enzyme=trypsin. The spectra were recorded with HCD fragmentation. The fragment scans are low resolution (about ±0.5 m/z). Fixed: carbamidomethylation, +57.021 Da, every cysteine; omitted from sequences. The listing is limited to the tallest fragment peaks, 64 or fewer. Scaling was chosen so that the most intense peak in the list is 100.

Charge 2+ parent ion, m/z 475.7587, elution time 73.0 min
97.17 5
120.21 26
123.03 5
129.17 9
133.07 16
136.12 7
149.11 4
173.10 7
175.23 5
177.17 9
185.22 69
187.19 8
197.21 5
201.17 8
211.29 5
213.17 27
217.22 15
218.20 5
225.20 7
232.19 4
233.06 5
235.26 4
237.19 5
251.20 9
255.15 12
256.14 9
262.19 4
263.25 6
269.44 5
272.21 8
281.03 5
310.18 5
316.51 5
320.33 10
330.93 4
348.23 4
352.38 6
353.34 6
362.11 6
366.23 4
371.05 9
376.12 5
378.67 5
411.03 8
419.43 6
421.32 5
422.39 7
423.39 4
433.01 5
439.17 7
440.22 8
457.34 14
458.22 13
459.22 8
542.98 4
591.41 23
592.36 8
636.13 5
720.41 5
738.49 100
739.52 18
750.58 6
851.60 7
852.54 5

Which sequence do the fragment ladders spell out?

In neutral form, the 2+ precursor at m/z 475.7587 has a mass of 949.503 Da.

We read the y series from the C-terminus, starting from water plus a proton (19.018):
y1 175.23: +156.21 = R
y2 272.21: +96.98 = P
y3 419.43: +147.22 = F
y5 591.41: +171.98 = a gap that could be A + T, or D + G
y6 738.49: +147.08 = F
y7 851.60: +113.11 = L/I
From: last y ion; to: whole peptide (MH+); difference: 98.91 = V

Putting the steps together: VLF[171.98 Da]FPR. This is not a full sequence. L is written for L/I.

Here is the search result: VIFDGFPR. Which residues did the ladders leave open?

- DG: calculated 172.048, observed 171.98
The peptide's calculated mass is 949.502 Da.

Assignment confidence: confident
Peak labels: y6 (738.49), a2 (185.22), b2 (213.17), Imm-F (120.21), y5 (591.41), y6 isotope (739.52), b4-H2O (457.34), y2-NH3 (255.15), y2 (272.21), y5 isotope (592.36), y7 (851.60), y3 (419.43), y6-H2O (720.41), y1 (175.23), y7 isotope (852.54)